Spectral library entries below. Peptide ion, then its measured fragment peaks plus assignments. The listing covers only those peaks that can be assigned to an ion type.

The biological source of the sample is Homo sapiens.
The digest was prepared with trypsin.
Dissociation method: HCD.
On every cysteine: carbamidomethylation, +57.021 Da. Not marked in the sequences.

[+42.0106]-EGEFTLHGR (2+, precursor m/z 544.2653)
110.073 64 Imm-H
112.089 10 Imm-R-17
120.082 67 Imm-F
144.067 22 a1
159.078 12 GE-28 internal
172.062 72 b1
175.121 26 y1
187.073 59 GE internal
215.141 19 TL internal
223.158 11 LH-28 internal
229.083 20 b2
232.143 18 y2
249.124 12 FT internal
251.152 23 LH internal
358.127 51 b3
365.704 16 y6^2
369.201 62 y3
482.287 49 y4
583.336 65 y5
730.398 100 y6
916.468 45 y8
Confidence in the match: very strong, 99%

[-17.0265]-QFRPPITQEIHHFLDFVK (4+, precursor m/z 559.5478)
110.072 7 Imm-H
120.081 6 Imm-F
129.102 7 y1-18
130.086 8 y1-17
147.113 11 y1
212.103 3 TQ-18 internal
230.114 9 TQ internal
246.181 5 y2
251.150 3 IH internal
256.635 9 b4^2
275.125 2 HH internal
305.161 10 b5^2
359.156 7 TQE internal
380.193 2 EIH internal
393.250 18 y3
403.222 2 b7-18^2
412.227 8 b7^2
415.209 100 b3
453.248 5 y7^2
472.242 3 ITQE internal
505.265 5 y12^3
508.277 6 y4
512.262 49 b4
521.777 5 y8^2
555.048 5 prec-18^4
555.297 5 prec-17^4
578.320 5 y9^2
621.363 7 y5
633.836 7 y10-18^2
642.841 9 y10^2
694.404 14 a6
697.864 7 y11-18^2
698.359 15 y11-17^2
706.871 5 y11^2
707.370 5 y11^2+i
722.398 42 b6
748.386 3 y12-18^2
757.394 33 y12^2
768.430 11 y6
805.433 5 b7-18
823.446 5 b7
905.488 13 y7
1042.550 6 y8
Confidence in the match: very strong, 99%

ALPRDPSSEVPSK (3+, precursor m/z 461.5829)
129.103 5 y1-18
130.087 2 y1-17
147.114 5 y1
157.134 38 a2
185.093 2 PS internal
185.129 10 b2
216.136 2 y2-18
217.083 1 SE internal
234.146 6 y2
254.163 3 PR internal
313.188 5 y3-18
331.199 40 y3
369.190 7 PRD internal
400.210 4 y11^3
430.268 8 y4
551.282 1 y10^2
559.310 2 y5
590.805 4 y11-18^2
591.305 5 y11-18^2+i
599.810 100 y11^2
640.304 1 PRDPSS internal
646.343 5 y6
830.434 3 y8
Confidence in the match: very strong, 99%